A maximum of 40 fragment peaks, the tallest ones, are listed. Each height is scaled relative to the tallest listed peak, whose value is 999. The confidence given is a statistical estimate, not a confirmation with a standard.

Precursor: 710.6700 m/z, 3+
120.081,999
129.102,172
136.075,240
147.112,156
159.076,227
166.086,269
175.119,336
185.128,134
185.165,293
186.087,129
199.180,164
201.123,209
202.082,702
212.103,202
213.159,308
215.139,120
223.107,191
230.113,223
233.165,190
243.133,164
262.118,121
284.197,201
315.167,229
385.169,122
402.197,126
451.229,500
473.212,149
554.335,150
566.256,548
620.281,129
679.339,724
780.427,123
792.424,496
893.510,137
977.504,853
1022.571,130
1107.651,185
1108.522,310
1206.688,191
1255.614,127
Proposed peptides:
1. SNISPNFN(deam)FMGQLLDFER: 0.40
2. SNISPN(deam)FNFMGQLLDFER: 0.30
3. SNISPNFNFMGQLLDFER selected as M+1: 0.30
Ion assignments, assuming the first:
y1	175.119
y3	451.229
y4	566.256
y5	679.339
y6	792.424
y8	977.504
y10	1255.614
b2	202.082
b3	315.167
b4	402.197
b4-NH3	385.169
int(GQ)	186.087
int(IS)	201.123
int(PN)	212.103
int(NF)	262.118
imm F	120.081

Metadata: Taxonomy: Homo sapiens. Sample conditions: run type: fraction series; strain: HEK293; material: cells; dose: 250 µg peptide; fraction: 03. Digestion: trypsin. Fragmentation: HCD.